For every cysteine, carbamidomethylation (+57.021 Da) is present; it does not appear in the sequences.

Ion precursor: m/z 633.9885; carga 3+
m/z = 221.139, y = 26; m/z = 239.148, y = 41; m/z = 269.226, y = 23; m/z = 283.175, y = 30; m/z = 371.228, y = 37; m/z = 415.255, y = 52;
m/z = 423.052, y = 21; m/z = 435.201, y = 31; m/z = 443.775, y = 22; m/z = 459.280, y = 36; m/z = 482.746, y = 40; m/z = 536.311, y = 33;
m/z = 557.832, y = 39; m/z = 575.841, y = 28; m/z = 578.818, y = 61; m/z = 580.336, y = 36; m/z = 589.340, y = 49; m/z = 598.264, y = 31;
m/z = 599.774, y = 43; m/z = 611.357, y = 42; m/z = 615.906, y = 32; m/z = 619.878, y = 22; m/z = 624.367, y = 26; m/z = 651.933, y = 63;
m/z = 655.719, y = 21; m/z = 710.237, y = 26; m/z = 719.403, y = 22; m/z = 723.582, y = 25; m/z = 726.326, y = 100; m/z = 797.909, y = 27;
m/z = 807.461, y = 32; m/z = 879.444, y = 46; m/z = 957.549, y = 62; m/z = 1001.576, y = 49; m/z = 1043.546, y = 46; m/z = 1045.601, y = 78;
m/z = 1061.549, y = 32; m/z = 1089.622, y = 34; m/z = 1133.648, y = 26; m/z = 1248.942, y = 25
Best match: AAFVSIIEETIQYEMR
Confidence in the match: 90%
Mods: none | Molecular formula: C85H134N20O27S | Monoisotopic mass: 1898.9448 Da | Error: -0.6 ppm | Bonds covered: 7 of 15 | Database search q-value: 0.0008 | Neutral mass: 1898.944 Da | Stretches of unproven order: F3-I6, E8-T10, E14-R16
Assignments: [(435.201, "y3"), (589.340, "b6"), (598.264, "y4"), (599.774, "y9++"), (726.326, "y5"), (879.444, "y14++"), (1043.546, "b10-H2O"), (1061.549, "b10")]

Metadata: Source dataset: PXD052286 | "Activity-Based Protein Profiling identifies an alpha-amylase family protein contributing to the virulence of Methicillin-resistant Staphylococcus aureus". Sample species: Staphylococcus aureus. Sample details: strain: USA300 JE2; material: cells; medium: tryptic soy agar with 100 mM MgCl2; time: 24 h growth; extract: streptavidin enrichment of probe-labelled proteins. Proteins were cut into peptides with trypsin. These are CID spectra acquired on LTQ Orbitrap.